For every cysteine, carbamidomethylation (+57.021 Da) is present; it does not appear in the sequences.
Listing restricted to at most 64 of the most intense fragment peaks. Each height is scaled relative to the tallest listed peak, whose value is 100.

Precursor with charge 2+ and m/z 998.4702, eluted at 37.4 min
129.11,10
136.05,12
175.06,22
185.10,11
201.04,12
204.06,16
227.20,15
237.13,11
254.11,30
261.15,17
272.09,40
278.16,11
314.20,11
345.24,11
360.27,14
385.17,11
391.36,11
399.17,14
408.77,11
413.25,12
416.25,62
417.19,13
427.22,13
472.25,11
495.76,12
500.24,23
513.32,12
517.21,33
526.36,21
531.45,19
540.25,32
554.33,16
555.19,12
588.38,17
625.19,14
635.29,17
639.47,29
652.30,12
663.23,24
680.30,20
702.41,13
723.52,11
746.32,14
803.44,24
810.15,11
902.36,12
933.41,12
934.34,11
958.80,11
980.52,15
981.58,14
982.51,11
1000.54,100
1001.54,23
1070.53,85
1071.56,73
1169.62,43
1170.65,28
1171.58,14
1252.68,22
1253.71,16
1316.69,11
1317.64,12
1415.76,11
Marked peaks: 175.06 = y1 +R | 345.24 = y3 +GI | 416.25 = y4 +A | 702.41 = y7 +GND | 803.44 = y8 +T | 902.36 = y9 +V | 1070.53 = y11 +AP | 1169.62 = y12 +V | 1316.69 = y13 +M[+15.9949] | 185.10 = b2 +PS | 272.09 = b3 +S | 517.21 = b5 +MN | 680.30 = b6 +Y | 254.11 = b3-H2O | 385.17 = b4-H2O | 663.23 = b6-NH3 | 652.30 = a6 | 500.24 = b5-NH3 or y10++ | 136.05 = Y immonium | 417.19 = y4 isotope | 1071.56 = y11 isotope | 1170.65 = y12 isotope
Top hit: PSSMNYM[+15.9949]VAPVTGNDAGIR, 0.99
Modifications: oxidation on M7; Chemical formula: C83H134N24O29S2; Calculated mass: 1994.9190 Da; Error: +3.4 ppm; Intensity explained: 47%; Bond coverage: 12 of 18; Organism: Sus scrofa; Measured neutral mass: 1994.926 Da; Order taken from the database: P1-S2, M4-N5, A9-P10, G13-D15, G17-I18

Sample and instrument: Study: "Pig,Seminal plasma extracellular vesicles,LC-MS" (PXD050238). This one is from Sus scrofa domesticus. Sample details: strain: Yorkshire; material: seminal plasma extracellular vesicles; extract: ultracentrifugation-isolated vesicles, urea lysis, FASP trypsin digest. For digestion, trypsin was used. Spectra were recorded on Orbitrap Fusion using HCD fragmentation. The fragment scans are low resolution (about ±0.5 m/z).